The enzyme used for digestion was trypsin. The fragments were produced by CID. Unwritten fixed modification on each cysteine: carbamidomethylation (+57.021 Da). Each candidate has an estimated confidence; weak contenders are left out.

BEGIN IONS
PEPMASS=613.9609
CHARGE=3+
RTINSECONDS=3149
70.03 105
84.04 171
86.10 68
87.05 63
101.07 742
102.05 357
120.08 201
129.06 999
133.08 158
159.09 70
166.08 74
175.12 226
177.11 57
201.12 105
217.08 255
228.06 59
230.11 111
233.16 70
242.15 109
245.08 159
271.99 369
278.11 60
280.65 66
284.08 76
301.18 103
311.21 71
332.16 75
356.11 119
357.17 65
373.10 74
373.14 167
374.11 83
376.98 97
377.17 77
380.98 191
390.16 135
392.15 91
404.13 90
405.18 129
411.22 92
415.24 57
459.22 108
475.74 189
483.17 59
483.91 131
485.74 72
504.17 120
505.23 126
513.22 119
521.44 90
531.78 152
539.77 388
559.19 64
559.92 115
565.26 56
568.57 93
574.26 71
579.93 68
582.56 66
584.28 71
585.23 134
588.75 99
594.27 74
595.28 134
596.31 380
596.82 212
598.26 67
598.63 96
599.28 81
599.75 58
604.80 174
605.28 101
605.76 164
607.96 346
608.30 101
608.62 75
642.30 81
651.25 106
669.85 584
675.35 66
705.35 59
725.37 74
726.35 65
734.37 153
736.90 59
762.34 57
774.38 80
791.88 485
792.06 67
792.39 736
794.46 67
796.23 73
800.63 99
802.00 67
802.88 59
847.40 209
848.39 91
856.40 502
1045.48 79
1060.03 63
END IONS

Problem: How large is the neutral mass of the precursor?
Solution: By the relation M = (m/z − 1.00728) × 3, M is 1838.861 Da.

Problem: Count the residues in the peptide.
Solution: 16 residues.

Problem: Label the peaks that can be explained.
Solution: 84.04 (Imm-E-H2O); 86.10 (Imm-L/I); 101.07 (a2); 102.05 (Imm-E); 129.06 (b2); 175.12 (y1); 230.11 (a3); 278.11 (internal GYG); 301.18 (y5²⁺); 373.14 (b4); 392.15 (internal DEF); 411.22 (y7²⁺); 475.74 (y8²⁺); 505.23 (internal DEFL); 539.77 (y9²⁺); 596.31 (y10²⁺); 607.96 (p-H2O³⁺); 669.85 (y11²⁺); 725.37 (y12-H2O²⁺); 734.37 (y12²⁺); 762.34 (b7); 791.88 (y13²⁺); 792.39 (y13²⁺ iso1); 847.40 (y14-H2O²⁺); 856.40 (y14²⁺)

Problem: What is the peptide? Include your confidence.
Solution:
1. GAEDEFLQEGYGVNRR - 99%

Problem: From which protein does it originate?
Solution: Molybdate transport protein (HFX_1982, I3R615), residues 114 to 129 (shared; other genes: 1).

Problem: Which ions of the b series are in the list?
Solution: b2, b4 and b7.